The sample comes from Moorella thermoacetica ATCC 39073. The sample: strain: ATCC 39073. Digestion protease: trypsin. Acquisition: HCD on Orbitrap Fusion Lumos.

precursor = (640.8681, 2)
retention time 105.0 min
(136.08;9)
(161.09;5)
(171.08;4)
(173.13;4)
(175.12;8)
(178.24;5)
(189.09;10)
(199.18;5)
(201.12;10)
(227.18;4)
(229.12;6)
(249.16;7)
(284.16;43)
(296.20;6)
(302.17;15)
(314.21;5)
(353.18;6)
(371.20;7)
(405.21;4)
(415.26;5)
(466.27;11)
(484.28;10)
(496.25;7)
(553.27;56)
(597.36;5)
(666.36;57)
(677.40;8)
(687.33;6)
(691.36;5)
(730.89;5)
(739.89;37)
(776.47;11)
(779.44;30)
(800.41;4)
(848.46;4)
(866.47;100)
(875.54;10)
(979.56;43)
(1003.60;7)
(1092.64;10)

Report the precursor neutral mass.
Mass (neutral) 1279.722 Da, computed as (m/z − 1.00728) × 2.

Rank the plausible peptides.
* TSLLSILGSYAR, probability 90%

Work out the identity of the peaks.
y8 at 866.47 | y6 at 666.36 | y5 at 553.27 | y9 at 979.56 | b3-H2O at 284.16 | y7 at 779.44 | b3 at 302.17 | y10 at 1092.64 | b2 at 189.09 | SL internal at 201.12 | b5-H2O at 484.28 | Y immonium at 136.08 | y1 at 175.12 | y4 at 496.25 | SLL-H2O internal at 296.20 | LL-CO internal at 199.18 | a2 at 161.09 | b4 at 415.26 | SLL internal at 314.21 | b6-H2O at 597.36 | b2-H2O at 171.08 | SL-CO internal at 173.13 | y8-H2O at 848.46 | LL internal at 227.18

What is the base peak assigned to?
m/z 866.47: y8, the last 8 residues (SILGSYAR), charge 1+.